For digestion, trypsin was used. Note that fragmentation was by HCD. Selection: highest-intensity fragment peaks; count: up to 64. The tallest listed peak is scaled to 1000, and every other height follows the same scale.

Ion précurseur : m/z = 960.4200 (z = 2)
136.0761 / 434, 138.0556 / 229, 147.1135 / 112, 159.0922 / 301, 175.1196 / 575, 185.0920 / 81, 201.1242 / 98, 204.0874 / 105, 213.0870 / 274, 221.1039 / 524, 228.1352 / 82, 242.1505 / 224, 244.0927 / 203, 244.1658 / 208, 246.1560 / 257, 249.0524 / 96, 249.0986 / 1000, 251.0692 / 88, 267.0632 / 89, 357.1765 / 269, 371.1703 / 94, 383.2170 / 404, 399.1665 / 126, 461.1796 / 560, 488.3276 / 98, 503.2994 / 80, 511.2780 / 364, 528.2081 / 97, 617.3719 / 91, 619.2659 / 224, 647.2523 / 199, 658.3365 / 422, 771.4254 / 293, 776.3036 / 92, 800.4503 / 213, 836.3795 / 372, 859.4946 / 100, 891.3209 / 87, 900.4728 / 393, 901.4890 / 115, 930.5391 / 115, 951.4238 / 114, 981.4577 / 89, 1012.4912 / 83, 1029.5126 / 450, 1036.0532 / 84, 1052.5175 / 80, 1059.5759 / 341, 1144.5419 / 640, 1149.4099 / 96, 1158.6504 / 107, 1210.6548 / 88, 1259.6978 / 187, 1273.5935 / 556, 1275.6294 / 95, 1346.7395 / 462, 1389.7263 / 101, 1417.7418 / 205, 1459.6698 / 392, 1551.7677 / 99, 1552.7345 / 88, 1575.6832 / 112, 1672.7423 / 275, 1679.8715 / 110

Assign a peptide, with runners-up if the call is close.
(pyro)-QHPDWEDEELFQHAR
Probability: 99%
Alternatives: none found

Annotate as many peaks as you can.
159.0922 [imm(W)], 175.1196 [y1], 185.0920 [internal PD-28], 213.0870 [internal PD], 221.1039 [a2], 246.1560 [y2], 249.0986 [b2], 383.2170 [y3], 399.1665 [internal PDW], 461.1796 [b4], 511.2780 [y4], 528.2081 [internal PDWE], 619.2659 [a5], 647.2523 [b5], 658.3365 [y5], 771.4254 [y6], 776.3036 [b6], 836.3795 [y13^2+], 891.3209 [b7], 900.4728 [y7], 951.4238 [parent-18^2+], 1012.4912 [y8-17], 1029.5126 [y8], 1144.5419 [y9], 1149.4099 [b9], 1273.5935 [y10], 1459.6698 [y11]
Probably mixed in: LQDFASTVEALEEGKKR, charge 2, m/z 961.01; its peaks: 242.1505 [b2], 357.1765 [b3], 617.3719 [y5], 930.5391 [y8], 1059.5759 [y9], 1158.6504 [y10], 1259.6978 [y11], 1346.7395 [y12], 1679.8715 [y15]